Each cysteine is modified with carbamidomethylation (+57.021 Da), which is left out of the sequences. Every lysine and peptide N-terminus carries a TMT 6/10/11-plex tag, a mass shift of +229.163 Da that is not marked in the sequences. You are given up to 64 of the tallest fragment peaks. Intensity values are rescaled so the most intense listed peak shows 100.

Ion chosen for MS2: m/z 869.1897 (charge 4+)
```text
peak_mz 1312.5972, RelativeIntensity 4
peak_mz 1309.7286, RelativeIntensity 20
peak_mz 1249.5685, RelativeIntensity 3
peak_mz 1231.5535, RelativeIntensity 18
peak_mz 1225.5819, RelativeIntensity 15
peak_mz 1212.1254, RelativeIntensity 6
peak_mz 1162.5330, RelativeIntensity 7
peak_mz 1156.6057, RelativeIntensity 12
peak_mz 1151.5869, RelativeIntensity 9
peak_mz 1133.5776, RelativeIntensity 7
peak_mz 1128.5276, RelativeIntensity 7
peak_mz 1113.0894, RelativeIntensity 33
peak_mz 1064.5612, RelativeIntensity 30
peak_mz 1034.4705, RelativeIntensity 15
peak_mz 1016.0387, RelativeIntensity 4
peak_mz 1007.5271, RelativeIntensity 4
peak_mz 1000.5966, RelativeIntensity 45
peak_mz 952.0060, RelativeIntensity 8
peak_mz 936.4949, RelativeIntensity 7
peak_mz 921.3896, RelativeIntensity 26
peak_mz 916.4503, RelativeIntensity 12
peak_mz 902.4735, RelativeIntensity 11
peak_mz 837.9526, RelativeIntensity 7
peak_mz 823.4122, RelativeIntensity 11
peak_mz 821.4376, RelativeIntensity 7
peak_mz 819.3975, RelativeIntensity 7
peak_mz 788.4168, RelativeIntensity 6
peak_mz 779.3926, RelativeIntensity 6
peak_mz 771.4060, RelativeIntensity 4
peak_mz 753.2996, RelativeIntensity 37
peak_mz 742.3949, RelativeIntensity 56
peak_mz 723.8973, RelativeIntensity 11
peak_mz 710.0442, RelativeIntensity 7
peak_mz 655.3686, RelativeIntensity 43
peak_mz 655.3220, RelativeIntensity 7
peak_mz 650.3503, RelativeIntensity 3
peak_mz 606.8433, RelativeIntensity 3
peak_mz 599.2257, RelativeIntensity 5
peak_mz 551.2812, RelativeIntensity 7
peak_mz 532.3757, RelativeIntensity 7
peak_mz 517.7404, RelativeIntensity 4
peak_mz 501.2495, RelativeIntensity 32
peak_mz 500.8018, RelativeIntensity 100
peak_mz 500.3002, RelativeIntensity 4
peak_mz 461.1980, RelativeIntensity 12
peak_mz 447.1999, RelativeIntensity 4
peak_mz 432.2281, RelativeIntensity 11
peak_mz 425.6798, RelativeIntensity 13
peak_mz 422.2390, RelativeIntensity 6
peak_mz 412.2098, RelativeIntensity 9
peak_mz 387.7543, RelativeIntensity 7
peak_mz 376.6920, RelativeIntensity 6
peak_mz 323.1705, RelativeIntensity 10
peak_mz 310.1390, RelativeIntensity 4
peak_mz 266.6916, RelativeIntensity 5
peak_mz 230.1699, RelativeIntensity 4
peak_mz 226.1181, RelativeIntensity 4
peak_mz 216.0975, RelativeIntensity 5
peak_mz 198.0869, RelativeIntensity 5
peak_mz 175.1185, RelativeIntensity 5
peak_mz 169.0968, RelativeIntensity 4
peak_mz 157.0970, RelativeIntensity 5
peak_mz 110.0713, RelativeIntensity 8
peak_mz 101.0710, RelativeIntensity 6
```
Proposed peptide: SDS(ph)PGPAIQSPPQVEVEHPPDPELEKR
Confidence in the match: 98%
Could also be: none found
Share of listed intensity explained: 85%
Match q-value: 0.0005
Protein: N(6)-adenosine-methyltransferase subunit METTL3 (mettl3, F1R777)
Protein's organism: Danio rerio
Observed mass: 3472.730 Da
Assigned peaks:
```text
peak_mz 1312.5972, RelativeIntensity 4, id n/a
peak_mz 1309.7286, RelativeIntensity 20, id y9
peak_mz 1249.5685, RelativeIntensity 3, id b10
peak_mz 1231.5535, RelativeIntensity 18, id b10-18
peak_mz 1225.5819, RelativeIntensity 15, id n/a
peak_mz 1212.1254, RelativeIntensity 6, id y19-17^2+
peak_mz 1162.5330, RelativeIntensity 7, id b9
peak_mz 1156.6057, RelativeIntensity 12, id y18^2+
peak_mz 1151.5869, RelativeIntensity 9, id b10-98
peak_mz 1133.5776, RelativeIntensity 7, id n/a
peak_mz 1128.5276, RelativeIntensity 7, id n/a
peak_mz 1113.0894, RelativeIntensity 33, id y17^2+
peak_mz 1064.5612, RelativeIntensity 30, id y16^2+
peak_mz 1034.4705, RelativeIntensity 15, id b8
peak_mz 1016.0387, RelativeIntensity 4, id y15^2+
peak_mz 1007.5271, RelativeIntensity 4, id y15-17^2+
peak_mz 1000.5966, RelativeIntensity 45, id y6
peak_mz 952.0060, RelativeIntensity 8, id y14^2+
peak_mz 936.4949, RelativeIntensity 7, id b8-98
peak_mz 921.3896, RelativeIntensity 26, id b7
peak_mz 916.4503, RelativeIntensity 12, id n/a
peak_mz 902.4735, RelativeIntensity 11, id y13^2+
peak_mz 837.9526, RelativeIntensity 7, id y12^2+
peak_mz 823.4122, RelativeIntensity 11, id b7-98
peak_mz 821.4376, RelativeIntensity 7, id n/a
peak_mz 819.3975, RelativeIntensity 7, id n/a
peak_mz 788.4168, RelativeIntensity 6, id y11^2+
peak_mz 779.3926, RelativeIntensity 6, id n/a
peak_mz 771.4060, RelativeIntensity 4, id y18^3+
peak_mz 753.2996, RelativeIntensity 37, id b5
peak_mz 742.3949, RelativeIntensity 56, id y17^3+
peak_mz 723.8973, RelativeIntensity 11, id y10^2+
peak_mz 710.0442, RelativeIntensity 7, id y16^3+
peak_mz 655.3686, RelativeIntensity 43, id y9^2+
peak_mz 655.3220, RelativeIntensity 7, id b5-98
peak_mz 650.3503, RelativeIntensity 3, id int(PPQVEV)
peak_mz 606.8433, RelativeIntensity 3, id y8^2+
peak_mz 599.2257, RelativeIntensity 5, id b3
peak_mz 551.2812, RelativeIntensity 7, id int(PPQVE)
peak_mz 532.3757, RelativeIntensity 7, id y2
peak_mz 517.7404, RelativeIntensity 4, id n/a
peak_mz 501.2495, RelativeIntensity 32, id b3-98
peak_mz 500.8018, RelativeIntensity 100, id y6^2+
peak_mz 500.3002, RelativeIntensity 4, id n/a
peak_mz 461.1980, RelativeIntensity 12, id n/a
peak_mz 447.1999, RelativeIntensity 4, id int(HPPD)
peak_mz 432.2281, RelativeIntensity 11, id b2
peak_mz 425.6798, RelativeIntensity 13, id n/a
peak_mz 422.2390, RelativeIntensity 6, id int(PPQV)
peak_mz 412.2098, RelativeIntensity 9, id n/a
peak_mz 387.7543, RelativeIntensity 7, id y4^2+
peak_mz 376.6920, RelativeIntensity 6, id n/a
peak_mz 323.1705, RelativeIntensity 10, id int(PPQ)
peak_mz 310.1390, RelativeIntensity 4, id int(PPD)
peak_mz 266.6916, RelativeIntensity 5, id y2^2+
peak_mz 230.1699, RelativeIntensity 4, id whole tag
peak_mz 226.1181, RelativeIntensity 4, id int(PQ)
peak_mz 216.0975, RelativeIntensity 5, id int(QS)
peak_mz 198.0869, RelativeIntensity 5, id int(QS-18)
peak_mz 175.1185, RelativeIntensity 5, id y1
peak_mz 169.0968, RelativeIntensity 4, id int(PA)
peak_mz 157.0970, RelativeIntensity 5, id n/a
peak_mz 110.0713, RelativeIntensity 8, id immonium H
peak_mz 101.0710, RelativeIntensity 6, id immonium Q
```

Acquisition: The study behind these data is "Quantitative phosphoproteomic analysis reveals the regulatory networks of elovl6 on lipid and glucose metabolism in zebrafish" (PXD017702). Derived from Danio rerio. Recorded for this sample: material: liver; extract: IMAC phosphopeptide enrichment; tmt mix: wild type and elovl6 knockout livers. Proteolysis: trypsin. Instrument used: Q Exactive Plus. Fragmentation used: HCD.